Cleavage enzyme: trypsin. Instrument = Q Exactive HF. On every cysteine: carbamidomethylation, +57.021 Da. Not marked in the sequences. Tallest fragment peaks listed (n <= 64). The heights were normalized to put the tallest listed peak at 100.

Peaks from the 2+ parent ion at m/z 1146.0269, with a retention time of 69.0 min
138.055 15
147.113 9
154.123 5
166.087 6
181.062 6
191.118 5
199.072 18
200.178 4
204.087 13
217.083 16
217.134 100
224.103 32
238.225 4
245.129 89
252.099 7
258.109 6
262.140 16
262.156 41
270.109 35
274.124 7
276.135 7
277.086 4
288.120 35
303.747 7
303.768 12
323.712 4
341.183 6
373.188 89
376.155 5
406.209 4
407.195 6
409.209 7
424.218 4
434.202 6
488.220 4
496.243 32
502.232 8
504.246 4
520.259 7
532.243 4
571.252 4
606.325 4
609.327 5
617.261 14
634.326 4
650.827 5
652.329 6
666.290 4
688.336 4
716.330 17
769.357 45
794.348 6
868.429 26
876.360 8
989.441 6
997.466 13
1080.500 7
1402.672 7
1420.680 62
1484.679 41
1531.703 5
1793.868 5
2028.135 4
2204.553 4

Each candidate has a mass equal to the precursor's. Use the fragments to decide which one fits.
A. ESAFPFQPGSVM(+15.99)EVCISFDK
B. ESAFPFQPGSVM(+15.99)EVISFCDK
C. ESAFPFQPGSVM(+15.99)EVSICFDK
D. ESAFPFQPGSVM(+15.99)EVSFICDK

Answer: A

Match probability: 0.98
Marked peaks:
| m/z | ion |
|---|---|
| 147.113 | y_1 |
| 199.072 | b_2-18 |
| 217.083 | b_2 |
| 262.140 | y_2 |
| 270.109 | b_3-18 |
| 288.120 | b_3 |
| 341.183 | int(PGSV) |
| 373.188 | int(PFQ) |
| 376.155 | int(VM(+15.99)E) |
| 409.209 | y_3 |
| 488.220 | int(PGSVM(+15.99)) |
| 496.243 | y_4 |
| 502.232 | int(EVCI) |
| 504.246 | a_5 |
| 520.259 | int(FPFQ) |
| 532.243 | b_5 |
| 609.327 | y_5 |
| 617.261 | int(PGSVM(+15.99)E) |
| 769.357 | y_6 |
| 868.429 | y_7 |
| 997.466 | y_8 |
| 1080.500 | y_9-64 |
| 1420.680 | y_13-64 |
| 1484.679 | y_13 |